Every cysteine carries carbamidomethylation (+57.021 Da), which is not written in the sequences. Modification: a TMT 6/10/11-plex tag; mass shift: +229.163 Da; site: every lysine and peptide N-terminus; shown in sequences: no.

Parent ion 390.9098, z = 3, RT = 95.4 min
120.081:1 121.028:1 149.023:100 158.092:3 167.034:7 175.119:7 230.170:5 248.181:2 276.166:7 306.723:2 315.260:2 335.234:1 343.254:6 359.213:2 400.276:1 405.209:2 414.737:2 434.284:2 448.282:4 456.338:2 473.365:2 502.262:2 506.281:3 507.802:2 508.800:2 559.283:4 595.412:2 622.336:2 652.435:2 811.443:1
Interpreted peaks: 175.119 (y(1) +R); 276.166 (y(2) +T); 405.209 (y(3) +E); 502.262 (y(4) +P); 559.283 (y(5) +G); 414.737 (y(7)²⁺ +LR); 343.254 (b(1) +L); 456.338 (b(2) +L); 306.723 (b(3)²⁺ +R); 335.234 (b(4)²⁺ +G); 448.282 (b(6)²⁺ +PE); 158.092 (y(1)-NH3); 811.443 (y(7)-NH3); 595.412 (b(3)-NH3); 652.435 (b(4)-NH3); 315.260 (a(1)); 230.170 (tag ion)
Best match: LLRGPETR
Conf.: 0.99
PTMs: only the fixed ones
Chemical formula: C48[13C]4H92N15[15N]O14
Error: -0.7 ppm
Matched intensity: 30%
Protein: Nuclear factor NF-kappa-B p100 subunit (NFKB2, Q00653)
Organism: Homo sapiens
Measured neutral mass: 1169.708 Da

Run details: Organism: Homo sapiens. The enzyme used for digestion was trypsin. Spectra were acquired by HCD fragmentation; the instrument was Q Exactive.